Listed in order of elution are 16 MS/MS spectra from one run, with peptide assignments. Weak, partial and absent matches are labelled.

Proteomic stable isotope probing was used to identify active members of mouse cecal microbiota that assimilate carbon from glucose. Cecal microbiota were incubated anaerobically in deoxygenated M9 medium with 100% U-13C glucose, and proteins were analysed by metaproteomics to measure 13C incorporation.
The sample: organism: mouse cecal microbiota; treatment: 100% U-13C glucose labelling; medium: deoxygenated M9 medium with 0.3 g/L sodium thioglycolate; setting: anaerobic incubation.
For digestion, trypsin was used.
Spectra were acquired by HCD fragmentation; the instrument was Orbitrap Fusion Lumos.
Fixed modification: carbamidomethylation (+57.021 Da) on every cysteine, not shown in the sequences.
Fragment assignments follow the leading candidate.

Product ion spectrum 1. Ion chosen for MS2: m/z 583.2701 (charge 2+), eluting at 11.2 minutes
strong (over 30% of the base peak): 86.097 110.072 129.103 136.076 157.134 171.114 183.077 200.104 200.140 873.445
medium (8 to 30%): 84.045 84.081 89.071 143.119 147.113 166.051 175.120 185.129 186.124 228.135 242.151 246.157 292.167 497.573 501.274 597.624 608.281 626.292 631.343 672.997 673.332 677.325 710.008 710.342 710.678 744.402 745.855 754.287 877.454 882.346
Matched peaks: 147.113 y1 +K, 754.287 y6, 882.346 y7 +Q, 171.114 b2 +VA, 129.103 y1-H2O, 186.124 y2-H2O, 143.119 a2, 84.045 immonium E-H2O, 84.081 immonium K-NH3, 86.097 immonium L/I
Peptide candidates: {"VAIQETCCGK": 0.90}
Elemental formula: C46H80N14O17S2; Bonds covered: 4 of 9

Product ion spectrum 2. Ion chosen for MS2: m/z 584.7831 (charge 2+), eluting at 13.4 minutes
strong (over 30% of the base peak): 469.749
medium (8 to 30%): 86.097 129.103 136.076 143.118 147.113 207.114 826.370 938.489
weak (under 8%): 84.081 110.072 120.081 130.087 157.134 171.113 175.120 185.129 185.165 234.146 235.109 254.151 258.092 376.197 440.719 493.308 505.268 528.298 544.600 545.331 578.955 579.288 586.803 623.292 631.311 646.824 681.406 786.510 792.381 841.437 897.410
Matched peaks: 175.120 y1 +R, 826.370 y7, 897.410 y8 +A, 171.113 b2 +GL, 254.151 b3-H2O, 143.118 a2, 86.097 immonium L/I, 136.076 immonium Y
Peptide candidates: {"GLTASNTYADR": 0.90}
Elemental formula: C48H77N15O19; Bonds covered: 4 of 10

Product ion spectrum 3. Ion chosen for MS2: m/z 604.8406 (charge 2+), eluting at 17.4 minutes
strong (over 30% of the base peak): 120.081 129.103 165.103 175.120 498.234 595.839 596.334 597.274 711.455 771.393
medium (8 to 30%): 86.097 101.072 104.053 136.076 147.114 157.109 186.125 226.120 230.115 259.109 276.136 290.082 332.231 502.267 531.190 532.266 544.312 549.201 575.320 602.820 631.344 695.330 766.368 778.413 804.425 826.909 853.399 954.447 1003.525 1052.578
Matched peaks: 175.120 y1 +R, 711.455 y7, 1052.578 y10 +PED, 498.234 b4, 157.109 y1-H2O, 595.839 parent-H2O^2, 596.334 parent-NH3^2, 86.097 immonium L/I
Peptide candidates: {"RPEDIAPAIAR": 0.90}
Elemental formula: C52H89N17O16; Bonds covered: 3 of 10

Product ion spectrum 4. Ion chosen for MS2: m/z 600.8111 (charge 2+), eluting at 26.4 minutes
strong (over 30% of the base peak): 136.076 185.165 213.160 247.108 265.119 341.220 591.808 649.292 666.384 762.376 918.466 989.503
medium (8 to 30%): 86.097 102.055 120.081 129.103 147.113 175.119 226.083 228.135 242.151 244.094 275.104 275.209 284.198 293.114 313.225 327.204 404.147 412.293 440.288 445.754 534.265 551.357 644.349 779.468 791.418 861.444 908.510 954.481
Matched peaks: 147.113 y1 +K, 275.209 y2 +K, 551.357 y4 +YL, 666.384 y5 +D, 779.468 y6 +I, 908.510 y7 +E, 293.114 b2 +EY, 129.103 y1-H2O, 445.754 y7-H2O^2, 275.104 b2-H2O, 404.147 b3-H2O, 102.055 a1, 265.119 a2, 591.808 parent-H2O^2, 86.097 immonium L/I, 136.076 immonium Y
Peptide candidates: {"EYEIDYLKK": 0.99}
Elemental formula: C56H85N11O18; Bonds covered: 6 of 8
Another precursor seems to contribute: VLAGVLDSNASR, 2+, precursor 601.33. Ions: 175.119 y1, 213.160 b2, 284.198 b3, 341.220 b4, 440.288 b5, 534.265 y5, 649.292 y6, 762.376 y7, 861.444 y8, 918.466 y9, 989.503 y10

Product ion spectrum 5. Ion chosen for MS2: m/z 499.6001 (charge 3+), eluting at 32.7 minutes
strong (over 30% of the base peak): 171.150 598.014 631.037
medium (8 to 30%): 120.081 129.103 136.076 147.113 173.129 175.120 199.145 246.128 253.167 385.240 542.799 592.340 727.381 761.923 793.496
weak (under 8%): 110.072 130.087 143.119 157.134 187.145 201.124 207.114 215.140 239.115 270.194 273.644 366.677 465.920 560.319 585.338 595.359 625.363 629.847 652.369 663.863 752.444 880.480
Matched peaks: 147.113 y1 +K, 652.369 y6, 880.480 y8 +DI, 629.847 y12^2, 465.920 y13^3 +H, 239.115 b2 +TH, 273.644 b5^2 +GIH, 366.677 b7^2 +AD, 129.103 y1-H2O, 130.087 y1-NH3, 110.072 immonium H, 120.081 immonium F
Peptide candidates: {"THGIHADITSFGLK": 0.90}
Elemental formula: C67H105N19O20; Bonds covered: 7 of 13

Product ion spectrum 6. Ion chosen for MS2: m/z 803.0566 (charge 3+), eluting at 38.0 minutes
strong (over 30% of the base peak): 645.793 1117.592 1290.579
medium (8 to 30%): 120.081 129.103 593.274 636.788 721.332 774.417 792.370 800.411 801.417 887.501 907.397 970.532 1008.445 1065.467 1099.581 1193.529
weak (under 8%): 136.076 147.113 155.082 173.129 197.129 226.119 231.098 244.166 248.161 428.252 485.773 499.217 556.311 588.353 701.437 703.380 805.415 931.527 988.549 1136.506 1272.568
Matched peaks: 147.113 y1 +K, 248.161 y2 +T, 593.274 y5 +GCQ, 721.332 y6 +Q, 792.370 y7 +A, 907.397 y8 +D, 1008.445 y9 +T, 1065.467 y10 +G, 1136.506 y11 +A, 1193.529 y12 +G, 1290.579 y13 +P, 645.793 y13^2, 428.252 b4, 556.311 b6 +GA, 703.380 b7 +F, 774.417 b8 +A, 887.501 b9 +L, 988.549 b10 +T, 1117.592 b11 +E, 129.103 y1-H2O, 1272.568 y13-H2O, 636.788 y13-H2O^2, 970.532 b10-H2O, 485.773 b10-H2O^2, 1099.581 b11-H2O, 155.082 internal PG, 226.119 internal PGA, 231.098 internal TE, 499.217 internal PGAGTD, 120.081 immonium F
Peptide candidates: {"GEKLGAFALTEPGAGTDAQGCQTK": 0.99}
Elemental formula: C101H163N29O37S; Bonds covered: 17 of 23

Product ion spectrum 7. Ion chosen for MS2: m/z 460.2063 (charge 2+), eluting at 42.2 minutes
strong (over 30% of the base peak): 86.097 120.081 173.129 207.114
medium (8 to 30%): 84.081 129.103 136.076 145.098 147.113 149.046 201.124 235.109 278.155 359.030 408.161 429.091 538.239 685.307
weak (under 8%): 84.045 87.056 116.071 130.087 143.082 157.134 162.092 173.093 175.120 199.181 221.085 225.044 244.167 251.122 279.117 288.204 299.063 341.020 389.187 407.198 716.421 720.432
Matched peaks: 147.113 y1 +K, 278.155 y2 +M, 407.198 y3 +E, 538.239 y4 +M, 685.307 y5 +F, 235.109 b2 +SF, 129.103 y1-H2O, 130.087 y1-NH3, 389.187 y3-H2O, 207.114 a2, 251.122 internal FM-CO, 279.117 internal FM, 408.161 internal FME, 84.045 immonium E-H2O, 84.081 immonium K-NH3, 120.081 immonium F
Peptide candidates: {"SFFMEMK": 0.99}
Elemental formula: C42H62N8O11S2; Bonds covered: 5 of 6

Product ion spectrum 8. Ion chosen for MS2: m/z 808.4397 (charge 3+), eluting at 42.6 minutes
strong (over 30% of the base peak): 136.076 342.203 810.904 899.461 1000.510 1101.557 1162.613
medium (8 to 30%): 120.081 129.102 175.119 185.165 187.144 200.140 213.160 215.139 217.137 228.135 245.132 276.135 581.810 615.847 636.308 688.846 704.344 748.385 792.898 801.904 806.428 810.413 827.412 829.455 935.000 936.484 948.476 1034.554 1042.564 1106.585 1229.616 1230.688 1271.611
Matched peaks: 175.119 y1 +R, 1230.688 y11, 615.847 y11^2, 935.000 y18^2, 120.081 immonium F
Peptide candidates: {"VAQGAKPGEGGQLPGFKVDEVIAR": 0.60}

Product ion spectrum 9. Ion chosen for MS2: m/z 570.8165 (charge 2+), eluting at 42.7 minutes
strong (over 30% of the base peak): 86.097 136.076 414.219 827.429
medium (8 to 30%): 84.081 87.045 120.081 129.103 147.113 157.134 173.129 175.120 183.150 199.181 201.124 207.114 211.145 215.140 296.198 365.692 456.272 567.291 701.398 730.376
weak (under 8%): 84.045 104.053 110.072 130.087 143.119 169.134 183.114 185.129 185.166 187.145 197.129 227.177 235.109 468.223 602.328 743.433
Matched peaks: 175.120 y1 +R, 730.376 y6, 365.692 y6^2, 827.429 y7 +P, 414.219 y7^2, 201.124 b2 +LS, 183.114 b2-H2O, 296.198 b3-H2O, 173.129 a2, 183.150 internal IP-CO, 187.145 internal LT-CO, 197.129 internal LT-H2O, 211.145 internal IP, 215.140 internal LT, 84.045 immonium E-H2O, 86.097 immonium L/I
Peptide candidates: {"LSIPPLTEDR": 0.90}
Elemental formula: C50H85N13O17; Bonds covered: 4 of 9

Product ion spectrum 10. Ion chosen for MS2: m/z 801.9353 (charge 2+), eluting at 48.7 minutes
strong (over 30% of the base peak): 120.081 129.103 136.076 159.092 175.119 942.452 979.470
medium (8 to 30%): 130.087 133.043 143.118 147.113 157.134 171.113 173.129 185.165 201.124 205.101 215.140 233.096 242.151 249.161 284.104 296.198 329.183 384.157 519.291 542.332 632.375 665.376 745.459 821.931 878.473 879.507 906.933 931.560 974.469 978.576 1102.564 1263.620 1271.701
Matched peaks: 147.113 y1 +K, 665.376 y6, 879.507 y8 +IT, 978.576 y9 +V, 384.157 b3 +YGY, 129.103 y1-H2O, 130.087 y1-NH3, 136.076 immonium Y
Peptide candidates: {"YGYLQVITPHIGNK": 0.90}
Elemental formula: C75H115N19O20; Bonds covered: 5 of 13

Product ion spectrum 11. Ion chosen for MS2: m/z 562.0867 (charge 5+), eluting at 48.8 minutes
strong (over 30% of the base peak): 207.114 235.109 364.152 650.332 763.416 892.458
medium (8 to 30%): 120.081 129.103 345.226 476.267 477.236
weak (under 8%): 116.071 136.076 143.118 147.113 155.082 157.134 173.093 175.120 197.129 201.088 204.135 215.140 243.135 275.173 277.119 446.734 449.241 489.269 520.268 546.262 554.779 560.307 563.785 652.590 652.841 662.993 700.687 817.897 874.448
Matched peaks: 147.113 y1 +K, 204.135 y2 +G, 275.173 y3 +A, 489.269 y5 +DV, 560.307 y6 +A, 817.897 y16^2, 201.088 b2 +AE, 520.268 b15^3, 662.993 b19^3, 700.687 b20^3 +I, 129.103 y1-H2O, 173.093 a2, 120.081 immonium F, 136.076 immonium Y
Peptide candidates: {"AEADKFPTLAKPDSSYHGAIFADVAGK": 0.90}
Elemental formula: C127H192N32O40; Bonds covered: 10 of 26

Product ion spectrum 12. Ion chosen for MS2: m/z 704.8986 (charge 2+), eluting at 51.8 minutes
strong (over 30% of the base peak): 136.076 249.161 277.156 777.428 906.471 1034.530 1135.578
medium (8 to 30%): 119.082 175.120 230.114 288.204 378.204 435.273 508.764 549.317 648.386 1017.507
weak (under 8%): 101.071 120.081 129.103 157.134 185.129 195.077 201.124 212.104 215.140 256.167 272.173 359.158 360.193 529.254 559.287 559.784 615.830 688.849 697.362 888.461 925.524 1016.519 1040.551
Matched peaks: 175.120 y1 +R, 272.173 y2 +P, 925.524 y10, 1040.551 y11 +D, 185.129 b2 +LA, 256.167 b3 +A, 157.134 a2
Peptide candidates: {"LAAIDGGGLANAIPR": 0.90}
Elemental formula: C61H105N19O19; Bonds covered: 6 of 14

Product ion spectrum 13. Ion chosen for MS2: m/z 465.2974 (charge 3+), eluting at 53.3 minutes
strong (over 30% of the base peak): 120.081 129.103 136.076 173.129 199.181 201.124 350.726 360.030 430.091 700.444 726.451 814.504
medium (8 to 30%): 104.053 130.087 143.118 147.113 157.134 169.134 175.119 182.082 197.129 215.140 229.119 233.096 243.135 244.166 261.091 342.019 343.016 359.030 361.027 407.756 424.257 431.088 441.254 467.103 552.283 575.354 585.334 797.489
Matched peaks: 175.119 y1 +R, 726.451 y6, 797.489 y7 +A, 575.354 y10-H2O^2, 199.181 a2
Peptide candidates: {"LIEIKAPEVILR": 0.90}
Elemental formula: C65H116N16O17; Bonds covered: 3 of 11

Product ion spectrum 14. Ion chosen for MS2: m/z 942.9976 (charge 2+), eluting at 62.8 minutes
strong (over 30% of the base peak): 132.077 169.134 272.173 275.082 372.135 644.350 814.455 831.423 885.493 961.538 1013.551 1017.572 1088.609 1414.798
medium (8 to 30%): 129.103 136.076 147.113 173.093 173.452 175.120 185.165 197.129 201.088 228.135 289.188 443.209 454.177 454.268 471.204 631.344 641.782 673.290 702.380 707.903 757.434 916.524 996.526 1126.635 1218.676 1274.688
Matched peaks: 147.113 y1 +K, 961.538 y8, 1218.676 y11 +GTV, 1414.798 y13 +PV, 707.903 y13^2, 757.434 y14^2 +V, 275.082 b2 +NC, 372.135 b3 +P, 471.204 b4 +V, 129.103 y1-H2O, 454.177 b4-NH3, 443.209 a4, 454.268 internal PVGTV, 136.076 immonium Y
Peptide candidates: {"NCPVPVGTVPIYQALEK": 0.90}
Elemental formula: C85H137N21O25S; Bonds covered: 6 of 16

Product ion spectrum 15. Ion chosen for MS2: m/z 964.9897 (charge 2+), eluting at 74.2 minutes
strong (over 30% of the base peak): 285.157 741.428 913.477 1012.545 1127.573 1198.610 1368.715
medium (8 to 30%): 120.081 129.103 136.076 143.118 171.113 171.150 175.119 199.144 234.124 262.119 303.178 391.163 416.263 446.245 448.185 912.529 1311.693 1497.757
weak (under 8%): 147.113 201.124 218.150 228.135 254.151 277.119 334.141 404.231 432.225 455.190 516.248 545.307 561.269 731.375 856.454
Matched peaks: 175.119 y1 +R, 303.178 y3 +GA, 416.263 y4 +L, 545.307 y5 +E, 741.428 y7 +PV, 856.454 y8 +D, 913.477 y9 +G, 1012.545 y10 +V, 1127.573 y11 +D, 1198.610 y12 +A, 1311.693 y13 +L, 1368.715 y14 +G, 1497.757 y15 +E, 171.113 b2 +GI, 285.157 b3 +N, 432.225 b4 +F, 561.269 b5 +E, 731.375 b7 +GL, 143.118 a2, 404.231 a4, 228.135 internal IN, 234.124 internal NF-CO, 262.119 internal NF, 277.119 internal FE, 334.141 internal FEG, 391.163 internal NFE, 448.185 internal NFEG, 120.081 immonium F
Peptide candidates: {"GINFEGLADVGDPVELGAR": 0.99}
Elemental formula: C84H133N23O29; Bonds covered: 15 of 18

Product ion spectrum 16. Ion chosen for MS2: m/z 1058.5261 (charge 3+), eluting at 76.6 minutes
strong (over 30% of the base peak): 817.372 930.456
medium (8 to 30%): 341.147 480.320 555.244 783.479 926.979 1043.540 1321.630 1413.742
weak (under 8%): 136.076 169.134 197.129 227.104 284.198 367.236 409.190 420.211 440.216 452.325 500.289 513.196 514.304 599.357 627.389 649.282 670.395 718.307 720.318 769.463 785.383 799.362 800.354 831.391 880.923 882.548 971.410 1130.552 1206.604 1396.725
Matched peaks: 420.211 y4, 649.282 y6 +ND, 720.318 y7 +A, 817.372 y8 +P, 409.190 y8^2, 930.456 y9 +I, 1043.540 y10 +I, 1206.604 y11 +Y, 1321.630 y12 +D, 880.923 y16^2, 284.198 b3 +LGI, 480.320 b5 +PV, 627.389 b6 +F, 783.479 b8 +GV, 882.548 b9 +V, 1413.742 b14, 799.362 y8-H2O, 1396.725 b14-NH3, 452.325 a5, 169.134 internal PV-CO, 197.129 internal PV, 227.104 internal PE, 341.147 internal NPE, 367.236 internal GIPV, 440.216 internal PENV, 500.289 internal PVFGV, 513.196 internal PANDD, 555.244 internal PENVD, 599.357 internal PVFGVV, 718.307 internal PENVDY, 136.076 immonium Y
Peptide candidates: {"LGIPVFGVVDTNSNPENVDYIIPANDDASK": 0.90}
Elemental formula: C140H217N35O49; Bonds covered: 14 of 29